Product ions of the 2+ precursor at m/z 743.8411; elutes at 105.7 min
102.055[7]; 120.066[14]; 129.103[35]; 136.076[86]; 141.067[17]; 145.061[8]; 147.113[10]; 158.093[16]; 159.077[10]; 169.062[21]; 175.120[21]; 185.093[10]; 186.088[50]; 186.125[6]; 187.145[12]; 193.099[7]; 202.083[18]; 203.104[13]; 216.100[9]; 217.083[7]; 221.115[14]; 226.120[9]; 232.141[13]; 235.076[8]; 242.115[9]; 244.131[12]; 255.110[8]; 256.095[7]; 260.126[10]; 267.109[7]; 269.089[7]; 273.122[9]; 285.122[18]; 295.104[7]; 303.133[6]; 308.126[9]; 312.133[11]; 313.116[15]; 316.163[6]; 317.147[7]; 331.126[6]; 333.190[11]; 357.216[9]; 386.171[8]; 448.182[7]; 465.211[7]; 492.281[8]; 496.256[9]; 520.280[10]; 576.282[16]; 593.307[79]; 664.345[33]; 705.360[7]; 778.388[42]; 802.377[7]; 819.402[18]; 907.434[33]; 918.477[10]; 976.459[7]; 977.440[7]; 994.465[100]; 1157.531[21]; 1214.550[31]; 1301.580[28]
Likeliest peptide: KDLYANNVM(+15.99)SGGTT (probable, 90%)
Modified residues: oxidation on M9; Elemental formula: C61H99N17O24S; Precursor error: -6.3 ppm; Share of listed intensity explained: 25%; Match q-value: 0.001; Measured neutral mass: 1485.668 Da; Specificity: one end was not made by the enzyme; Residues whose order the peaks leave open: K1-D2, A5-N6, M9-G12
Interpreted peaks: 102.055 y1-18, 120.066 y1, 136.076 Imm-Y, 202.083 int(SGG), 203.104 y2-18, 216.100 int(GGT), 221.115 y2, 226.120 b2-18, 244.131 b2, 260.126 y3-18, 303.133 int(SGGT), 317.147 y4-18, 357.216 b3, 492.281 a4, 520.280 b4, 705.360 b6, 802.377 b7-17, 819.402 b7, 918.477 b8

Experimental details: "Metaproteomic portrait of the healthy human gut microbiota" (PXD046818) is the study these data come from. Re-analysis of ten public label-free fecal metaproteomics datasets from healthy adults across several countries, aiming to define core and variable gut microbial functions and taxon contributions to metabolic pathways. Results are rank-based or averaged across datasets because preparation and analytical methods differ. Sample details: organism: human gut metagenome; material: feces; clinical group: healthy. Digest: trypsin. Instrument and fragmentation method: orbitrap, HCD.